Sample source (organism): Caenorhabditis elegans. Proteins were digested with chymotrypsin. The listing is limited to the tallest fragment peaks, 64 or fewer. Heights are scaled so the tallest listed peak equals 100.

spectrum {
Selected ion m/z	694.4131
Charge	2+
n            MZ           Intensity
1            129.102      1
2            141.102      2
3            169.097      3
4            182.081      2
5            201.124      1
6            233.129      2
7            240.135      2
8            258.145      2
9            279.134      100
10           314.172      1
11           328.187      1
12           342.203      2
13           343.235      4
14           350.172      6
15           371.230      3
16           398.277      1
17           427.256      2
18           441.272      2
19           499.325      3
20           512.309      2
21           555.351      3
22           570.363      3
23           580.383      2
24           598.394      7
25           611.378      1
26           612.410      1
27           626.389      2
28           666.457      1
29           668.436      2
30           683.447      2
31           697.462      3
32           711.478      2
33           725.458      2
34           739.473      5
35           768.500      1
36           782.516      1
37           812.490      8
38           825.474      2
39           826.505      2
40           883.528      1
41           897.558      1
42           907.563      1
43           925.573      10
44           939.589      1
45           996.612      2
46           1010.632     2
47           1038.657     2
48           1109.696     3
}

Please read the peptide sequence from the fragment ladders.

Taking the precursor at m/z 694.4131 with its charge of 2+, we get a neutral mass of 1386.812 Da.

Series: y; read from: C-terminus; start: water plus a proton (19.018):
y1 182.081: +163.063 = Y
y2 279.134: +97.053 = P
y3 350.172: +71.038 = A
MH+ minus the last y ion: 1037.65 = a gap of unknown composition

b ions, from the N-terminus, starting at a proton (1.007):
b2 201.124: +200.117 = perhaps L/I + S, or T + V (order unknown)
b3 258.145: +57.021 = G
b4 371.230: +113.085 = L/I
b5 499.325: +128.095 = K
b6 598.394: +99.069 = V
b7 697.462: +99.068 = V
b8 812.490: +115.028 = D
b9 925.573: +113.083 = L/I
b10 1038.657: +113.084 = L/I
b11 1109.696: +71.039 = A
(MH+ - H2O) less the final b ion: 260.11 = perhaps L/I + M(+15.99), or P + Y (order unknown)

Putting the steps together: <gap 200.117>GLKVVDLLAPY. This is not a full sequence. L = Leu or Ile.

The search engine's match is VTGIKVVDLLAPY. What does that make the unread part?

200.117 Da is VT, whose residues add up to 200.116.
Calculated mass 1386.812 Da; observed 1386.812 Da.

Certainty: high, 99%
Peak annotations:
141.102	AP-CO internal
169.097	AP internal
182.081	y1
201.124	b2
240.135	b3-H2O
258.145	b3
279.134	y2
314.172	VVD internal
328.187	VDL internal
342.203	DLL internal
343.235	a4
350.172	y3
371.230	b4
398.277	GIKV internal
427.256	VVDL internal
441.272	VDLL internal
499.325	b5
555.351	b11++
580.383	b6-H2O
598.394	b6
697.462	b7
812.490	b8
907.563	b9-H2O
925.573	b9
1038.657	b10
1109.696	b11